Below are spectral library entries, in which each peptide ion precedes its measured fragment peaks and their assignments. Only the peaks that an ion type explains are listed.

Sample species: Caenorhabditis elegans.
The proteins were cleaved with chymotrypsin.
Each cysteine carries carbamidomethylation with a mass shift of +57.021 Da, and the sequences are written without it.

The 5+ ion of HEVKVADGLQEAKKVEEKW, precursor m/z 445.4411
267.109; 100 (b2)
348.167; 68 (b3-H2O)
664.378; 67 (b6)
159.092; 63 (immonium W)
575.330; 58 (b5-H2O)
366.178; 57 (b3)
1257.655; 38 (y10-NH3)
494.272; 31 (b4)
205.097; 28 (y1)
473.773; 23 (y7++)
818.442; 23 (y6)
836.426; 22 (b8)
249.099; 22 (b2-H2O)
1559.803; 22 (y13)
475.260; 22 (b9++)
1017.576; 21 (y8)
409.713; 19 (b8-H2O++)
Probability: 99%